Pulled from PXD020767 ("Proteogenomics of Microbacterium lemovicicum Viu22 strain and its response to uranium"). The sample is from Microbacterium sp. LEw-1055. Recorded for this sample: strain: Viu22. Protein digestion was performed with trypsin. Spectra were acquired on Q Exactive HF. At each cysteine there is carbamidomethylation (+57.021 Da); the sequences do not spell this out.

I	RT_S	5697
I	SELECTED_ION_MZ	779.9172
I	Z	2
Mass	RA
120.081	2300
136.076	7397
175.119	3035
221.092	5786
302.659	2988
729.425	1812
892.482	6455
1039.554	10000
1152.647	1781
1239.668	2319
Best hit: YGVSIFYTAPTAIR, 0.99
Theoretical neutral mass: 1557.8191 Da
Explained intensity: 93%
Neutral mass: 1557.820 Da
Stretches of unproven order: Y1-G2, T8-I13
What each peak is: y1 = 175.12, y7 = 729.43, y8 = 892.48, y9 = 1039.55, y10 = 1152.65, y11 = 1239.67, b2 = 221.09, immonium F = 120.08, immonium Y = 136.08